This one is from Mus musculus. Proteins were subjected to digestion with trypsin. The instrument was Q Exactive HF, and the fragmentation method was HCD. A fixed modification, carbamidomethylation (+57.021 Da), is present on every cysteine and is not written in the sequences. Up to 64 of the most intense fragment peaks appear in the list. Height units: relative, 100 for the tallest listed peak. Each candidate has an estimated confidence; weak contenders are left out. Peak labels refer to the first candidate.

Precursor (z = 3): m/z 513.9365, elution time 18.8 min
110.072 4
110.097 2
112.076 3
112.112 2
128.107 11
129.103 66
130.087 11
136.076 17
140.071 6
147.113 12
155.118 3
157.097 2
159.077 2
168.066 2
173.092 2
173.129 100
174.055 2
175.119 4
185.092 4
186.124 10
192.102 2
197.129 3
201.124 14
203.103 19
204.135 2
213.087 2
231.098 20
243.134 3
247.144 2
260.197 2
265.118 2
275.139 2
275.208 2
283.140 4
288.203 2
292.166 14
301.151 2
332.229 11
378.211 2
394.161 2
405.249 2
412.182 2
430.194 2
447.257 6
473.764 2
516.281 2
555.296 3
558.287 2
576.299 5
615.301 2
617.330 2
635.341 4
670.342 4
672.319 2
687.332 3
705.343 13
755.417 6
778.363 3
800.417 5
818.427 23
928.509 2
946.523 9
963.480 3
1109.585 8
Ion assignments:
* 147.113 = y1 +K
* 275.208 = y2 +K
* 332.229 = y3 +G
* 447.257 = y4 +D
* 576.299 = y5 +E
* 705.343 = y6 +E
* 818.427 = y7 +I
* 946.523 = y8 +K
* 473.764 = y8^2
* 1109.585 = y9 +Y
* 555.296 = y9^2
* 670.342 = y11^2 +TE
* 201.124 = b2 +TV
* 129.103 = y1-18
* 130.087 = y1-17
* 558.287 = y5-18
* 687.332 = y6-18
* 800.417 = y7-18
* 928.509 = y8-18
* 173.129 = a2
* 186.124 = GK internal
* 203.103 = TE-28 internal
* 213.087 = TE-18 internal
* 231.098 = TE internal
* 243.134 = IE internal
* 292.166 = YK internal
* 301.151 = DGK internal
* 394.161 = TEY internal
* 405.249 = YKI internal
* 430.194 = EDGK internal
* 136.076 = imm Y
Suggested sequence: TVTEYKIEEDGKK
Certainty: 0.99
Formula: C67H110N16O25
Error: +3.2 ppm
Protein: Eukaryotic translation initiation factor 3 subunit G (Eif3g, Q9Z1D1)
Location: 66-78
Protein's organism: Mus musculus
Residues whose order the peaks leave open: T1-V2, T3-E4